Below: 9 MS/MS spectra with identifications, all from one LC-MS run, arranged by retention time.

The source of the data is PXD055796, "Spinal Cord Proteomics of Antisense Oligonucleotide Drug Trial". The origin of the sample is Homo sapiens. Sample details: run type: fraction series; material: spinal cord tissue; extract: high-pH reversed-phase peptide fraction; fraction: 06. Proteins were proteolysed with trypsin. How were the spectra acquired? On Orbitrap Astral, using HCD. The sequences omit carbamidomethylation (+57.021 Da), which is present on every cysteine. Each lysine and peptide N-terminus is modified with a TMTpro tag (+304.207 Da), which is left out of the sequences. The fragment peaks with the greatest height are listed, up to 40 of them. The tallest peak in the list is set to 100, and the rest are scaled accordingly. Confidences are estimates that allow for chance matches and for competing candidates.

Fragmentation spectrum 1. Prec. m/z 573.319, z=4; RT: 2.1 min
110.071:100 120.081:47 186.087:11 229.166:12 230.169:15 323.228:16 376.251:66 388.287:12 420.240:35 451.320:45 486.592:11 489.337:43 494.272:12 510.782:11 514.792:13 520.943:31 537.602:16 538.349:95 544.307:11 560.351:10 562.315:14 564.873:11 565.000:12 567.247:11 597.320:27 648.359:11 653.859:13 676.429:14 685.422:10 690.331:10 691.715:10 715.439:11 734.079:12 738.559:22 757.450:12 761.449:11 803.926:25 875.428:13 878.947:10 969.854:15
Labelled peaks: y1 +K (451.320), y2 +S (538.349), y3 +F (685.422), b1 +A (376.251), b2 +I (489.337), b9++ (597.320), b10++ +L (653.859), int(QG) (186.087), imm. H (110.071), imm. F (120.081)
Best match: AIQGGTSHHLGQNFSK
Match probability: 90%
Close rivals: none
Cleavages seen: 7 of 15
Species: Homo sapiens
Neutral mass: 2289.247 Da

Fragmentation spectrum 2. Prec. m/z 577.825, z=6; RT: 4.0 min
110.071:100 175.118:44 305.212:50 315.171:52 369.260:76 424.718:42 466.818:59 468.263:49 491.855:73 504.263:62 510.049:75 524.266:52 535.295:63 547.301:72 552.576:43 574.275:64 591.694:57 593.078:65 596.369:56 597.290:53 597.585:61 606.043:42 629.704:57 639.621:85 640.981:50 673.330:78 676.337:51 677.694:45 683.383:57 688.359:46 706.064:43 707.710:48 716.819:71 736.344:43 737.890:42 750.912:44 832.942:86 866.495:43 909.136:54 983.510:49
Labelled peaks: y1 +R (175.118), y10++ (547.301), y21+++ (909.136), b1++ +K (369.260), b7+++ (591.694), b9+++ +DC (683.383), imm. H (110.071), whole tag (305.212)
Best match: KPVDEYKDCHLAQVPSHTVVAR
Match probability: 90%
Close rivals: none
Cleavages seen: 5 of 21
Species: Homo sapiens
Neutral mass: 3460.906 Da

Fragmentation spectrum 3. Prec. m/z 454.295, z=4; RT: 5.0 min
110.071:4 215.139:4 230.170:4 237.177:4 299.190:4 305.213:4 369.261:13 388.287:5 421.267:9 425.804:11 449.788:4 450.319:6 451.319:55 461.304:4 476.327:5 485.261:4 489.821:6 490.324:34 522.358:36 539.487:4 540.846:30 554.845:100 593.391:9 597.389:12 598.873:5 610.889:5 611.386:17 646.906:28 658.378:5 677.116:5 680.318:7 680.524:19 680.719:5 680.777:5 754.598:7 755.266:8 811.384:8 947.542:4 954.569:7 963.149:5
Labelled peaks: y1 +K (451.319), y2 +A (522.358), y3 +A (593.391), b1++ +K (369.261), b2++ +I (425.804), b3++ +E (490.324), b4++ +E (554.845), b5++ +I (611.386), b6++ +A (646.906), y6-NH3 (947.542), p-H2O++++ (449.788), int(IEEI) (485.261), whole tag (305.213)
Best match: KIEEIAAK
Match probability: 98%
Close rivals: none
Cleavages seen: 7 of 7
Species: Homo sapiens
Neutral mass: 1813.151 Da

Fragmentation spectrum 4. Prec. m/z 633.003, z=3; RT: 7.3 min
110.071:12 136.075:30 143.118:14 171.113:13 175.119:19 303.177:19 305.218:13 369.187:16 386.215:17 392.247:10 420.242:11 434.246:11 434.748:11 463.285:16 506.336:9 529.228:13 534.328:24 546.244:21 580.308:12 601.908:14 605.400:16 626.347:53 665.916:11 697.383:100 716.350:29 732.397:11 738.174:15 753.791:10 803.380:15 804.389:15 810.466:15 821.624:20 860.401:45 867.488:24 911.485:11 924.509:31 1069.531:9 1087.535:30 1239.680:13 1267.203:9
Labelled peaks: y1 +R (175.119), y3 +PN (386.215), y4 +C (546.244), y6 +GI (716.350), y7 +S (803.380), y8 +G (860.401), y11 +GGL (1087.535), b1 +S (392.247), b2 +A (463.285), b3 +Y (626.347), b4 +A (697.383), b5 +L (810.466), b6 +G (867.488), b7 +G (924.509), y3-NH3 (369.187), int(LG-CO) (143.118), int(LG) (171.113), imm. Y (136.075)
Best match: SAYALGGLGSGICPNR
Match probability: 99%
Close rivals: none
Cleavages seen: 13 of 15
Species: Homo sapiens
Neutral mass: 1895.987 Da

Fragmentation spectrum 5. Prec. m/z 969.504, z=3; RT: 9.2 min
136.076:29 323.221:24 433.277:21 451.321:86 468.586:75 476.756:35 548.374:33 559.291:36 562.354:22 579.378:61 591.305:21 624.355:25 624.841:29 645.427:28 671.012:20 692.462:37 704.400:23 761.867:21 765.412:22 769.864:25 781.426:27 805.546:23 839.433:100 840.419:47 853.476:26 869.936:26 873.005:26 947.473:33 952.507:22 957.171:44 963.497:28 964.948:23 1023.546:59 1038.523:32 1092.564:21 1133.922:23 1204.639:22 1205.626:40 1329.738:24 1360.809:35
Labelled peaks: y1 +K (451.321), y2 +Q (579.378), y3 +I (692.462), y4 +L (805.546), b1 +Q (433.277), b5 (839.433), b6 +L (952.507), b7 +A (1023.546), y2-NH3 (562.354), b8-H2O (1092.564), p-H2O+++ (963.497), imm. Y (136.076)
Best match: QGEYGLASICNGGGGASAM(+15.99)LIQK
Match probability: 90%
Close rivals: none
Cleavages seen: 8 of 22
Species: Homo sapiens
Neutral mass: 2905.490 Da

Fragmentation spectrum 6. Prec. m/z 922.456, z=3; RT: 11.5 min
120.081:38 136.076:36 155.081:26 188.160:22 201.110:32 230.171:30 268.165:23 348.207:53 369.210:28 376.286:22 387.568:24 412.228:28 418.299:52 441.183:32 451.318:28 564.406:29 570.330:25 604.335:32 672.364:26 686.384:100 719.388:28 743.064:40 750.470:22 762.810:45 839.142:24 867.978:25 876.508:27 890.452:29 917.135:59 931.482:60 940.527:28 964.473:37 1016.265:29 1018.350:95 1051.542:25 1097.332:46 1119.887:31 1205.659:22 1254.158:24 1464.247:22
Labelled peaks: y1 +K (451.318), y3++ +PM(+15.99) (348.207), y9++ (604.335), b3 +YFA (686.384), b5 +YD (964.473), y6-CH4SO (876.508), int(PGI) (268.165), imm. F (120.081), imm. Y (136.076)
Best match: YFAYDCEASFPGISTGPM(+15.99)K
Match probability: 90%
Close rivals: none
Cleavages seen: 5 of 18
Species: Homo sapiens
Neutral mass: 2764.346 Da

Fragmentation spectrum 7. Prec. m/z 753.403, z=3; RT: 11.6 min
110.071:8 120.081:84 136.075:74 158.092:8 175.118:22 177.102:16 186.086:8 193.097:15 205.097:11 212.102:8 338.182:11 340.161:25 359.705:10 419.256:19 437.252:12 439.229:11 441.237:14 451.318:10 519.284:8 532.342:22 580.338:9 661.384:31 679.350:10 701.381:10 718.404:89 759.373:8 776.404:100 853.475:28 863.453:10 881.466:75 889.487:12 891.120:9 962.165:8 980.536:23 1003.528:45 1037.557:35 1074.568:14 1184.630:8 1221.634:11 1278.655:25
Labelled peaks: y1 +R (175.118), y2 +Y (338.182), y3 +V (437.252), y5 +NQ (679.350), y6 +P (776.404), y7 +L (889.487), y8 +N (1003.528), y9 +A (1074.568), y10 +F (1221.634), y11 +G (1278.655), b1 +N (419.256), b2 +L (532.342), b3 +E (661.384), b4 +G (718.404), b5 +Y (881.466), b6 +V (980.536), b7 +G (1037.557), b8 +F (1184.630), y1-NH3 (158.092), y6-NH3 (759.373), b4-NH3 (701.381), b5-H2O (863.453), a5 (853.475), int(GF-CO) (177.102), int(AN) (186.086), int(GF) (205.097), int(PN) (212.102), int(PNQ) (340.161), int(NLPN) (439.229), imm. F (120.081), imm. Y (136.075)
Best match: NLEGYVGFANLPNQVYR
Match probability: 99%
Close rivals: none
Cleavages seen: 15 of 16
Species: Homo sapiens
Neutral mass: 2257.187 Da

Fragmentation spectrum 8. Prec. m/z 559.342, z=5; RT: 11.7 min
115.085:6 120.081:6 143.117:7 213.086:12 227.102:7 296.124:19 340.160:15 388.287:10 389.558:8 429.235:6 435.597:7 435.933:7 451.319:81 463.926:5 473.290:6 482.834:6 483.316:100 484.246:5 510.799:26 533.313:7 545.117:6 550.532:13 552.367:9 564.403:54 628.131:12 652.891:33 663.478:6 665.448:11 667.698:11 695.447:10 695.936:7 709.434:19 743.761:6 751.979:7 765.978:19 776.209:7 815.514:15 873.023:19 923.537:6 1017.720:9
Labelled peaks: y1 +K (451.319), y2 +L (564.403), y3 +V (663.478), b3++ +DIK (483.316), b6++ +PQN (652.891), b7++ +L (709.434), b8++ +L (765.978), b9++ +V (815.514), b10++ +D (873.023), int(DP) (213.086), int(PQN) (340.160)
Best match: DIKPQNLLVDPDTAVLK selected as M+1
Match probability: 90%
Close rivals: none
Cleavages seen: 9 of 16
Neutral mass: 2791.674 Da (M+1 peak)

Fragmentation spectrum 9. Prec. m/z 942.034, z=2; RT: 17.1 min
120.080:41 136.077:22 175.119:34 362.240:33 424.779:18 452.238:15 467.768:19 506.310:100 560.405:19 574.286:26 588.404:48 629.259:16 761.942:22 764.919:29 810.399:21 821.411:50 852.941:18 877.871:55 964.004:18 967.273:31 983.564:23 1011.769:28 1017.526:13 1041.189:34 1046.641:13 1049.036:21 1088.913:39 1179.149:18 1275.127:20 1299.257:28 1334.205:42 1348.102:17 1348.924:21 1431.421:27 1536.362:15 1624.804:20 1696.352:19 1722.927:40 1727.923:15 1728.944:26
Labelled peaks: y1 +R (175.119), y4 +AFL (506.310), y7 +EAD (821.411), b1 +G (362.240), b3 +LL (588.404), a3 (560.405), imm. F (120.080)
Best match: GLLLFVDEADAFLR
Match probability: 90%
Close rivals: none
Cleavages seen: 5 of 13
Neutral mass: 1882.053 Da